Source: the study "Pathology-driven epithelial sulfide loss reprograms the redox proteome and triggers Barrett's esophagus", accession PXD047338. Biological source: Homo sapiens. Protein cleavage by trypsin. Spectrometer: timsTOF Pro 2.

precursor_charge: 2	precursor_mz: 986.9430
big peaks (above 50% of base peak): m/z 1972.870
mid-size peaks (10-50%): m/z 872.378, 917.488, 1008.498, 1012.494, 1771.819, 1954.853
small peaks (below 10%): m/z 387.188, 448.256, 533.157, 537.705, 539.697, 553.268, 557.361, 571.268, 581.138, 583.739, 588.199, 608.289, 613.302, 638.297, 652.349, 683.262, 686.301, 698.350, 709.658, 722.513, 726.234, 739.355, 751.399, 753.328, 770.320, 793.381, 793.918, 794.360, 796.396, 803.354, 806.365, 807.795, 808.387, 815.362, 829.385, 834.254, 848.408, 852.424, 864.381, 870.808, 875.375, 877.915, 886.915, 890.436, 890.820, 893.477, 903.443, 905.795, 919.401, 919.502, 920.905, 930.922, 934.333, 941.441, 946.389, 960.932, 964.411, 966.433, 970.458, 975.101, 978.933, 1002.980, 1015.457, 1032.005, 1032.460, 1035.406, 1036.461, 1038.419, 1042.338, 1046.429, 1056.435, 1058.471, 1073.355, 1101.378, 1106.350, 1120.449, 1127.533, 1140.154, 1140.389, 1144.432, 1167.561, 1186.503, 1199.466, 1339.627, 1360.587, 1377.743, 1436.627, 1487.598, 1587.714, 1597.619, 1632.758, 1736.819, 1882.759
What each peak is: precursor 1972.870 | y18 1771.819 | y14 1360.587 | y5 553.268 | y17-NH3^2 829.385 | y6 652.349 | y19-H2O^2 920.905 | y16^2 794.360 | b8-NH3 770.320 | b6 613.302 | y8 796.396 | y16 1587.714
Match: NSPSNLSSSSDTGSVGGTYR
Confidence: 90%
Modifications: none; Elemental formula: C78H125N25O35; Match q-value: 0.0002; Protein: Signal-induced proliferation-associated 1-like protein 1 (SIPA1L1, O43166); Protein positions: 1148-1167; Neutral mass: 1971.871 Da; Order not fixed by the main ion series: N1-S2, P3-S4, N5-L6, S7-T12, G13-S14, G16-R20